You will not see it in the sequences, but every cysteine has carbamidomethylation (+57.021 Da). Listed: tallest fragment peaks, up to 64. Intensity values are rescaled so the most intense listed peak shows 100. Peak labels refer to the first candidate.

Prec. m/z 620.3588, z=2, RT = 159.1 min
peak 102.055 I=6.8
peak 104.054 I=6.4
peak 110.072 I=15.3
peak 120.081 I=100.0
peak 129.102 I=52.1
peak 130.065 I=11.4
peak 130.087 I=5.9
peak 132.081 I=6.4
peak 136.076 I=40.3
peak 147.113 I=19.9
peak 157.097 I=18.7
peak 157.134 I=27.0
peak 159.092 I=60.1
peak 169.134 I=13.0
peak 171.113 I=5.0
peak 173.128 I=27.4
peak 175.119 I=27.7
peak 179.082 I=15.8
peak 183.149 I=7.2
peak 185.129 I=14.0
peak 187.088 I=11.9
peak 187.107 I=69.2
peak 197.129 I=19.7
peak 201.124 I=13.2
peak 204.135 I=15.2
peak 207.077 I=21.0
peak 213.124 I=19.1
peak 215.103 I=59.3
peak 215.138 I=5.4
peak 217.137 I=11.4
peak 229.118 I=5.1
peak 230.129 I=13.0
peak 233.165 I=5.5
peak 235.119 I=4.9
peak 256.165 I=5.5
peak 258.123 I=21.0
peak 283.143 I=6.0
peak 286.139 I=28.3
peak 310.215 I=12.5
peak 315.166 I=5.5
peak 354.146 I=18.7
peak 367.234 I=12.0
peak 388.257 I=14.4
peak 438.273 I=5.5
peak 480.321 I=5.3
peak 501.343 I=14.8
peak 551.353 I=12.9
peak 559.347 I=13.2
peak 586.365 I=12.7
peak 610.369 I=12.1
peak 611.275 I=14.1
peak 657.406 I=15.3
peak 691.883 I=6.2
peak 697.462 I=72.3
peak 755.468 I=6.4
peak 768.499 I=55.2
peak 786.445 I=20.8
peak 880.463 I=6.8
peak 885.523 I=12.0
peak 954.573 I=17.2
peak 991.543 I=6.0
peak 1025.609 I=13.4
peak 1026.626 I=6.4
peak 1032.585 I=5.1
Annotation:
147.113  y(1)
388.257  y(4)
501.343  y(5)
697.462  y(7)
768.499  y(8)
954.573  y(9)
1025.609  y(10)
215.103  b(2)
286.139  b(3)
129.102  y(1)-H2O
130.087  y(1)-NH3
201.124  y(2)-NH3
187.107  a(2)
310.215  PVL internal
367.234  PVLG internal
480.321  PVLGL internal
551.353  PVLGLA internal
159.092  immonium W
Assignment: DVAWAPVLGLAK
Certainty: 99%
PTMs: none | Elemental formula: C59H94N14O15 | Calculated monoisotopic mass: 1238.7023 Da | Matched intensity: 44% | Bond coverage: 7 of 11 | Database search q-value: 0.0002 | Residues whose order the peaks leave open: D1-V2, P6-V7, G9-A11

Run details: Cleaved with trypsin. Instrument | Q Exactive.